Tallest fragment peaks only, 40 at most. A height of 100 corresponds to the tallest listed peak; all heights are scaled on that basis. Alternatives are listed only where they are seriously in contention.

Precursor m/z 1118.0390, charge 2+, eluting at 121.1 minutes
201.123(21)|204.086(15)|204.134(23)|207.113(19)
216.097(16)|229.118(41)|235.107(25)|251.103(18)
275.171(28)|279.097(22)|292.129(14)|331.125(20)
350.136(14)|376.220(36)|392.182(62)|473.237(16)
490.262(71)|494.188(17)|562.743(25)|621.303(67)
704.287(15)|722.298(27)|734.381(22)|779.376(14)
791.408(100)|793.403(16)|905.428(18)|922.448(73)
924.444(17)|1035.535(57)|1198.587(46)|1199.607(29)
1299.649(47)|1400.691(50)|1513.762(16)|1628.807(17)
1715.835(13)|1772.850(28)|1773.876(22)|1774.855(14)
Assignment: LDYAGSDLTTYLMGLMNTAGK
Reliability: high, 99%
Formula: C97H155N23O33S2 | Monoisotopic mass: 2234.0599 Da | Error: +1.6 ppm | Cleavages seen: 18 of 20 | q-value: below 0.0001 | Organism: Ovis aries | Neutral mass: 2234.063 Da | Residues the ladder does not order: L1-D2, G20-K21
Fragment matches:
201.123(21) a2|204.086(15) ?|204.134(23) y2|207.113(19) YA-CO internal
216.097(16) NT internal|229.118(41) b2|235.107(25) YA internal|251.103(18) DY-CO internal
275.171(28) y3|279.097(22) DY internal|292.129(14) YAG internal|331.125(20) AGSD internal
350.136(14) DYA internal|376.220(36) y4|392.182(62) b3|473.237(16) y5-NH3
490.262(71) y5|494.188(17) ?|562.743(25) ?|621.303(67) y6
704.287(15) b7-H2O|722.298(27) b7|734.381(22) y7|779.376(14) ?
791.408(100) y8|793.403(16) ?|905.428(18) y9-NH3|922.448(73) y9
924.444(17) ?|1035.535(57) y10|1198.587(46) y11|1199.607(29) ?
1299.649(47) y12|1400.691(50) y13|1513.762(16) ?|1628.807(17) y15
1715.835(13) y16|1772.850(28) y17|1773.876(22) ?|1774.855(14) ?

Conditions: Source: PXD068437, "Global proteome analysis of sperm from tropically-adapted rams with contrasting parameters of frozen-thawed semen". Origin (species): Ovis aries. Experimental condition: strain: hair sheep. Proteolysis was carried out with trypsin. Mass spectrometer: Q Exactive Plus.